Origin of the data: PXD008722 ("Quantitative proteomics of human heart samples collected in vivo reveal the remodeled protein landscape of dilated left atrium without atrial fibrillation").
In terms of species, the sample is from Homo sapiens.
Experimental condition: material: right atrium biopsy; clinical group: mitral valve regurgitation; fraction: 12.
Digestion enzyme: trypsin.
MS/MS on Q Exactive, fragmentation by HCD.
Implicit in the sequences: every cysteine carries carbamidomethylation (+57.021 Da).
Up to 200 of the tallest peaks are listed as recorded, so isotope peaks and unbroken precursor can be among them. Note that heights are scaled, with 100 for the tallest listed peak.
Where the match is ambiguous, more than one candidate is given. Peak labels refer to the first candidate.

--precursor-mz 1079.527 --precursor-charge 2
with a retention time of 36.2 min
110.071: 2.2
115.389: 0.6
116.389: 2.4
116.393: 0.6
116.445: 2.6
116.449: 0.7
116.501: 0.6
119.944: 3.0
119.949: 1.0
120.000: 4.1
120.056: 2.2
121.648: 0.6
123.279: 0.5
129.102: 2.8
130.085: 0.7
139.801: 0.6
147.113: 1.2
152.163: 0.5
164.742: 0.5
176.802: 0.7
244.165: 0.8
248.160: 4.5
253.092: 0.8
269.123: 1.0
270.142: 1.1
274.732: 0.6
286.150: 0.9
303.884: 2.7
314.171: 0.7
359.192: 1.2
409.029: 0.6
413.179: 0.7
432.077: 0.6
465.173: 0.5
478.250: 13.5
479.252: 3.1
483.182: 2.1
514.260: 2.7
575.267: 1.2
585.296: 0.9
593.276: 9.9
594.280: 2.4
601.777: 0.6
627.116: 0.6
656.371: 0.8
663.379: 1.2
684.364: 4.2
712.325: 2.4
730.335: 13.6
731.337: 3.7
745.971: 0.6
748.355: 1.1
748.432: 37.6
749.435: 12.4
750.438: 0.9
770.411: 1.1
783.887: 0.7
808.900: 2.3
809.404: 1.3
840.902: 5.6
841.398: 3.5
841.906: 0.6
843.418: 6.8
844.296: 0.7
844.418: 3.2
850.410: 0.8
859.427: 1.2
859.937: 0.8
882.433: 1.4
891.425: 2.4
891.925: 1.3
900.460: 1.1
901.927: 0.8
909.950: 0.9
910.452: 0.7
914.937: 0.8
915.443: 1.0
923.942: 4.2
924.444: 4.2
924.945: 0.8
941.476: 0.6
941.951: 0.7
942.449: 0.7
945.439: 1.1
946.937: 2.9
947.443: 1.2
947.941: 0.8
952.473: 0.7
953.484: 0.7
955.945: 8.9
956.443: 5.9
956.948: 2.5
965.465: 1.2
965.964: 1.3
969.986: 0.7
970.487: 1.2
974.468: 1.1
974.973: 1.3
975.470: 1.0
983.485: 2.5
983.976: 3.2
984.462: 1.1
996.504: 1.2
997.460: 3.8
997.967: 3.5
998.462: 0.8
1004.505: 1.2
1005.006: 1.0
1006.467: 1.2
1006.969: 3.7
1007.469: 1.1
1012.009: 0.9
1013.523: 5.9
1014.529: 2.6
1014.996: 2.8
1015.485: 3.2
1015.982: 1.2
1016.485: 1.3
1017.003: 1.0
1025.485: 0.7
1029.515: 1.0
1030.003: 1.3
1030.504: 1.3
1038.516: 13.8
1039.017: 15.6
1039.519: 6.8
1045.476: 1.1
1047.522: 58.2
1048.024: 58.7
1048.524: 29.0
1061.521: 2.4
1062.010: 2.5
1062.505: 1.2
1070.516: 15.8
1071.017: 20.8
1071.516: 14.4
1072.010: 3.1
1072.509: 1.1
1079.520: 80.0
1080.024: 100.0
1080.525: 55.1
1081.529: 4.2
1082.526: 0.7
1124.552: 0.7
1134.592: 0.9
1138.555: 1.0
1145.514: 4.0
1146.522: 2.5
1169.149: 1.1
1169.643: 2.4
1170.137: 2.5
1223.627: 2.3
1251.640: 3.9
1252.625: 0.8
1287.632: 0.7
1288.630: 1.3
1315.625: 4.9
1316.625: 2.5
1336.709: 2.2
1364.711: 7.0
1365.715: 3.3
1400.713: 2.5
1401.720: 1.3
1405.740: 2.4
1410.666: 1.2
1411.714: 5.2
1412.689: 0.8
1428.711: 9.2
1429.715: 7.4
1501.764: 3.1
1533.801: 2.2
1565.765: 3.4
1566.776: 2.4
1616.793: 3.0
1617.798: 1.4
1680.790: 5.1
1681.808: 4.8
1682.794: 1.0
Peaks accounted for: {"147.113": "y1", "248.160": "y2", "478.250": "y4", "593.276": "y5", "730.335": "y6", "843.418": "y7", "1013.523": "y9", "1014.996": "y18²⁺", "286.150": "b2", "514.260": "b4", "585.296": "b5", "684.364": "b6", "945.439": "b8", "1145.514": "b10", "601.777": "b11²⁺", "1315.625": "b12", "1428.711": "b13", "1565.765": "b14", "1680.790": "b15", "840.902": "b15²⁺", "891.425": "b16²⁺", "955.945": "b17²⁺", "1006.467": "b18²⁺", "129.102": "y1-H2O", "130.085": "y1-NH3", "359.192": "y3-H2O", "575.267": "y5-H2O", "712.325": "y6-H2O", "996.504": "y9-NH3", "1124.552": "y10-H2O", "269.123": "b2-NH3", "1081.529": "b10-CH4SO", "1364.711": "b13-CH4SO", "1501.764": "b14-CH4SO", "1616.793": "b15-CH4SO", "946.937": "b17-H2O²⁺", "997.460": "b18-H2O²⁺", "656.371": "a6", "1287.632": "a12", "1400.713": "a13", "1047.522": "parent-CH4SO²⁺", "1070.516": "parent-H2O²⁺", "1079.520": "parent²⁺", "253.092": "HD internal", "483.182": "HDTE internal", "110.071": "immonium H", "479.252": "y4 iso1", "594.280": "y5 iso1", "731.337": "y6 iso1", "841.398": "b15²⁺ iso1", "841.906": "b15²⁺ iso2", "844.418": "y7 iso1", "891.925": "b16²⁺ iso1", "947.443": "b17-H2O²⁺ iso1", "947.941": "b17-H2O²⁺ iso2", "956.443": "b17²⁺ iso1", "956.948": "b17²⁺ iso2", "997.967": "b18-H2O²⁺ iso1", "998.462": "b18-H2O²⁺ iso2", "1014.529": "y9 iso1", "1048.024": "parent-CH4SO²⁺ iso1", "1048.524": "parent-CH4SO²⁺ iso2", "1071.017": "parent-H2O²⁺ iso1", "1071.516": "parent-H2O²⁺ iso2", "1072.010": "parent-H2O²⁺ iso3", "1080.024": "parent²⁺ iso1", "1080.525": "parent²⁺ iso2", "1082.526": "b10-CH4SO iso1", "1146.522": "b10 iso1", "1316.625": "b12 iso1", "1365.715": "b13-CH4SO iso1", "1401.720": "a13 iso1", "1429.715": "b13 iso1", "1566.776": "b14 iso1", "1617.798": "b15-CH4SO iso1", "1681.808": "b15 iso1"}
Rank 1: ERVEAVNM[Oxidation]AEGIIHDTETK - 99%
Modifications: oxidation on M8 | Monoisotopic mass: 2157.0372 Da | Intensity explained: 75% | Bonds covered: 15 of 18 | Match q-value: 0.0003 | Protein match: Stress-70 protein, mitochondrial (HSPA9, P38646) | Taxon: Homo sapiens | Neutral mass: 2157.039 Da